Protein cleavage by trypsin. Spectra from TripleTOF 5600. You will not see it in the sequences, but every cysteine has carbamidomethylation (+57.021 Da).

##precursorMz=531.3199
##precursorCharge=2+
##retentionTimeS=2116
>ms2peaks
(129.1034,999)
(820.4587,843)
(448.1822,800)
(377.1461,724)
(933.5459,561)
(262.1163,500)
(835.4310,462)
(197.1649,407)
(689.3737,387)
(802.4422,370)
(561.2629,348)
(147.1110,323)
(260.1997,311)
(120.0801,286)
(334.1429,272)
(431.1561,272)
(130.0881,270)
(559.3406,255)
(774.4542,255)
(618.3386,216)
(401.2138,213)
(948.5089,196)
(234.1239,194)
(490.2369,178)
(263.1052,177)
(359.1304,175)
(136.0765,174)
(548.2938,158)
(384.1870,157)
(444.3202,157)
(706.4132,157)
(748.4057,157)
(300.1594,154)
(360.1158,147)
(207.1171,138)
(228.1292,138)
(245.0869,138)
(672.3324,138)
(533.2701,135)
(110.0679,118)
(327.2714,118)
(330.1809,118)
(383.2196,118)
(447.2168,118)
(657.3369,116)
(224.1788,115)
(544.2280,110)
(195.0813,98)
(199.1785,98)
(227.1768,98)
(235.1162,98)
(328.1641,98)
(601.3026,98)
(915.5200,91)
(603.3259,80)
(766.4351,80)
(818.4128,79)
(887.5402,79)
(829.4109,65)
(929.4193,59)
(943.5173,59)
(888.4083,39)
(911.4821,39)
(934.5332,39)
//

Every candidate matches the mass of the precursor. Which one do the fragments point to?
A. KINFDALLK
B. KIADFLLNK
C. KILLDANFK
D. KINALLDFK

Answer A: KINFDALLK.

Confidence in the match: firm
Ion assignments: imm F at 120.0801, y1-H2O at 129.1034, y1-NH3 at 130.0881, y1 at 147.1110, b2-H2O at 224.1788, y2 at 260.1997, internal FDA at 334.1429, internal NFD at 377.1461, y4 at 444.3202, internal NFDA at 448.1822, y5 at 559.3406, b5-NH3 at 601.3026, b6-NH3 at 672.3324, b6 at 689.3737, y6 at 706.4132, a7 at 774.4542, b7 at 802.4422, y7 at 820.4587, a8 at 887.5402, b8 at 915.5200, y8 at 933.5459